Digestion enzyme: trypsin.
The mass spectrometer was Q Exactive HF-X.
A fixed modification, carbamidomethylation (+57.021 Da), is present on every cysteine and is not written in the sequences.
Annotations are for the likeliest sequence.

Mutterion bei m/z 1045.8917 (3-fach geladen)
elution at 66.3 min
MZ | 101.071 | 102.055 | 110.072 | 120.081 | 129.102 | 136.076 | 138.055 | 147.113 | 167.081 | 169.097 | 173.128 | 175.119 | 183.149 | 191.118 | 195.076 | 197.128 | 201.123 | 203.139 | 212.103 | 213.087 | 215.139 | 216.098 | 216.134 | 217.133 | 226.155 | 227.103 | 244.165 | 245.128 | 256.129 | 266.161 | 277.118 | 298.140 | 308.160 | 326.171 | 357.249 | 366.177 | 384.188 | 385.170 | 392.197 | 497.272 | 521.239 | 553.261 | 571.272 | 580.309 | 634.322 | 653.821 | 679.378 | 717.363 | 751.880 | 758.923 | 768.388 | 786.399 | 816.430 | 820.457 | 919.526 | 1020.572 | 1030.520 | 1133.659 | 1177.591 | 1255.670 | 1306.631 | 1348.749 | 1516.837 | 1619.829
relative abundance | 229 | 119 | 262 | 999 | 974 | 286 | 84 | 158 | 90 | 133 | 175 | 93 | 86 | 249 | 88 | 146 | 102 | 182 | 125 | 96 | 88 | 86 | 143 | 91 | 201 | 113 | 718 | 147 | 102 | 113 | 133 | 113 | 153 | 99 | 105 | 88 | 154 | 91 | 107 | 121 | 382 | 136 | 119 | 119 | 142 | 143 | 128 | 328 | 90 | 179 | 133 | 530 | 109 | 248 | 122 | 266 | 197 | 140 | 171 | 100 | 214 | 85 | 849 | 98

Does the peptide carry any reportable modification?
No modifications to list.

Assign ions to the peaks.
y1 (147.113); y2 (244.165); y3 (357.249); y7 (820.457); y8 (919.526); y9 (1020.572); y10 (1133.659); y12 (1348.749); y14 (1516.837); y14++ (758.923); b2 (216.134); b8 (786.399); b10 (1030.520); b11 (1177.591); b12 (1306.631); b12++ (653.821); b15 (1619.829); y1-H2O (129.102); y2-H2O (226.155); b8-H2O (768.388); b14-H2O++ (751.880); internal-PA (169.097); internal-TV-CO (173.128); internal-VP (197.128); internal-TV (201.123); internal-IT (215.139); internal-SQ (216.098); internal-PF-CO (217.133); internal-PE (227.103); internal-PF (245.128); internal-PAS (256.129); internal-FE (277.118); internal-PEA (298.140); internal-PASQ (384.188); internal-PEAS (385.170); internal-PFF (392.197); internal-PASQL (497.272); internal-PFFE (521.239); internal-PEASSV (571.272); internal-PFFEI (634.322); immonium Q (101.071); immonium E (102.055); immonium F (120.081)

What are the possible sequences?
SKPEASSVPFFEITVPASQLTVSQFTLPK
Posterior probability: 0.99
Competing matches: n/a

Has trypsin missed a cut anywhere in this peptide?
It has none.

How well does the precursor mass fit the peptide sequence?
Theoretical m/z = 1045.8919, thus error = -0.2 ppm.

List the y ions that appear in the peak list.
y1, y2, y3, y7, y8, y9, y10, y12 and y14.

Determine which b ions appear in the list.
b2, b8, b10, b11, b12 and b15.